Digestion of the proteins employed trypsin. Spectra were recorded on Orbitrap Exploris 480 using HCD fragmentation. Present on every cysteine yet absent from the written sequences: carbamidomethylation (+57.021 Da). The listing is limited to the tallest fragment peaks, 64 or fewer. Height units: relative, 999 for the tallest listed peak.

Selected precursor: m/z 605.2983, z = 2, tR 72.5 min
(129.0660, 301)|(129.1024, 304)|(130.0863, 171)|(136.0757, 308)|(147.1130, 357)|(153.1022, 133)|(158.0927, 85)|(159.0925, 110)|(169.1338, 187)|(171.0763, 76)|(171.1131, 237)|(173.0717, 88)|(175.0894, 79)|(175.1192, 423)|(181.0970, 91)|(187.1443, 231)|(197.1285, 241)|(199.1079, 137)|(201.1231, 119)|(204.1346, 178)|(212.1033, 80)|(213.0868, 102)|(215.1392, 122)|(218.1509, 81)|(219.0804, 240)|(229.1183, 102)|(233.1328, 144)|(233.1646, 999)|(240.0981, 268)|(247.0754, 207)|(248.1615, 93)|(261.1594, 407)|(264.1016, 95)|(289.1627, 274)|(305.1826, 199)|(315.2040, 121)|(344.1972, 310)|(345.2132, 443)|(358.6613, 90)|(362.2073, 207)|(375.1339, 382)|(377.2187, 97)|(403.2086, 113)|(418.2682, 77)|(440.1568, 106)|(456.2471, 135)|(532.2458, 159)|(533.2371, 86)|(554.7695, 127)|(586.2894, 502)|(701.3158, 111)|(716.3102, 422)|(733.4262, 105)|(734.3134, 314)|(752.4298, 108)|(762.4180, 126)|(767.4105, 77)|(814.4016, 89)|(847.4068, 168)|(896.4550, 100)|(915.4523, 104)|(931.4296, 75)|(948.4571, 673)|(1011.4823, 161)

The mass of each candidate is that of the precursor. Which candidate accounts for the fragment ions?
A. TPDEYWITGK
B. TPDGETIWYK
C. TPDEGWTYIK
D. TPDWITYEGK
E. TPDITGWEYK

A (TPDEYWITGK).

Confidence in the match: 90%
Peaks accounted for:
129.1024 y1-H2O
130.0863 y1-NH3
136.0757 immonium Y
147.1130 y1
159.0925 immonium W
171.1131 a2
181.0970 b2-H2O
199.1079 b2
204.1346 y2
305.1826 y3
418.2682 y4
554.7695 y9 2+
767.4105 y6
896.4550 y7
1011.4823 y8